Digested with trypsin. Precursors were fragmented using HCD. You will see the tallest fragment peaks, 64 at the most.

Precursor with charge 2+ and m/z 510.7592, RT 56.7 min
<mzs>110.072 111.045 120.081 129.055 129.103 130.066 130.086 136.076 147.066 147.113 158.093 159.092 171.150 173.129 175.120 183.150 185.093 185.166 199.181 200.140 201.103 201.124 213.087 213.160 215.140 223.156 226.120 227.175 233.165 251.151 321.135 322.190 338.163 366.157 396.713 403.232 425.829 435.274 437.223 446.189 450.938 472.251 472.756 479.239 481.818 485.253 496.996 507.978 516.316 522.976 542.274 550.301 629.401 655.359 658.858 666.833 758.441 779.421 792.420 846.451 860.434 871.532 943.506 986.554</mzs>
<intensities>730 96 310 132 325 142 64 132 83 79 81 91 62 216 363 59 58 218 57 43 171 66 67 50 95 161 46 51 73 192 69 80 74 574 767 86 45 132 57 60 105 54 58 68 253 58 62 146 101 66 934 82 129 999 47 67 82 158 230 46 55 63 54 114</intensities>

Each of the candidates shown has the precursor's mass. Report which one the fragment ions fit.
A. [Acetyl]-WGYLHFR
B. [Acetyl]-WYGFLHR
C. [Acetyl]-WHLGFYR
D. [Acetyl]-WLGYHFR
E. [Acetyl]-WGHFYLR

C, namely [Acetyl]-WHLGFYR. b and y ions that find a matching peak: 4 for A, 3 for B, 8 for C, 4 for D and 3 for E.

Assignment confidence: almost certain
Annotated peaks: 110.072 -> immonium H | 120.081 -> immonium F | 136.076 -> immonium Y | 158.093 -> y(1)-17 | 159.092 -> immonium W | 175.120 -> y(1) | 201.103 -> a(1) | 223.156 -> HL-28 internal | 251.151 -> HL internal | 338.163 -> a(2) | 366.157 -> b(2) | 396.713 -> y(6)^2+ | 479.239 -> b(3) | 485.253 -> y(3) | 542.274 -> y(4) | 655.359 -> y(5) | 792.420 -> y(6)